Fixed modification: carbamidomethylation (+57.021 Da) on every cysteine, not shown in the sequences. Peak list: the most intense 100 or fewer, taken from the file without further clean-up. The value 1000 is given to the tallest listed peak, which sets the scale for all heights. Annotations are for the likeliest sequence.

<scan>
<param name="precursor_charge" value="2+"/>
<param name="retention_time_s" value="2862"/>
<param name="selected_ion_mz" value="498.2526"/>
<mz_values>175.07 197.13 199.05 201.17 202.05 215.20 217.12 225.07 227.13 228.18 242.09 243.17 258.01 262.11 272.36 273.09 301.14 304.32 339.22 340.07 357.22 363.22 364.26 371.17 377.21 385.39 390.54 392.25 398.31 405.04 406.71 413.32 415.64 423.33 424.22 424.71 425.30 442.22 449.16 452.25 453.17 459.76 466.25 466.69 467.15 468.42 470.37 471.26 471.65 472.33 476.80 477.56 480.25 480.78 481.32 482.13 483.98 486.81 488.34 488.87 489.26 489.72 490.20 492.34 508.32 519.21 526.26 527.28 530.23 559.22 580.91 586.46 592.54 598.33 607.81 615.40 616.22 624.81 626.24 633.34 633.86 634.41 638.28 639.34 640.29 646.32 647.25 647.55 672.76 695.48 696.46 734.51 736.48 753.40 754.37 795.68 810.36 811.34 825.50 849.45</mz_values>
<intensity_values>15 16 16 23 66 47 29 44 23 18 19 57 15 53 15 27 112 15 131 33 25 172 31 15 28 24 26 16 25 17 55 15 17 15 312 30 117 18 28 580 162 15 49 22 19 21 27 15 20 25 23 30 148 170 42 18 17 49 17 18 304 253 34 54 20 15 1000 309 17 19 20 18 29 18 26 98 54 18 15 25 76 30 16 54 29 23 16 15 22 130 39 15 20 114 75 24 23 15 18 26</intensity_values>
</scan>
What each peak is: 262.11 (y2 +DK) | 363.22 (y3 +T) | 526.26 (y4 +Y) | 639.34 (y5 +I) | 753.40 (y6 +N) | 243.17 (b2 +EL) | 357.22 (b3 +N) | 470.37 (b4 +I) | 633.34 (b5 +Y) | 508.32 (y4-H2O) | 225.07 (b2-H2O) | 339.22 (b3-H2O) | 452.25 (b4-H2O) | 615.40 (b5-H2O) | 215.20 (a2) | 489.26 (parent-H2O++) | 364.26 (y3 M+1) | 453.17 (b4-H2O M+1) | 527.28 (y4 M+1) | 640.29 (y5 M+1)
ID: ELNIYTDK (confidence 0.99)
Formula: C44H70N10O16
Calculated monoisotopic mass: 994.4971 Da
Share of listed intensity explained: 52%
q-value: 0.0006
Neutral mass: 994.491 Da
Residues the ladder does not order: E1-L2, D7-K8

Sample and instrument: Origin (species): Prymnesium parvum. Recorded for this sample: strain: 12B1; material: lyophilized cell pellet; extract: tryptic peptides (urea/SDS lysate). The digest was prepared with trypsin. Note that the data were acquired on Orbitrap Fusion with CID fragmentation. The fragment scans are low resolution (about ±0.5 m/z).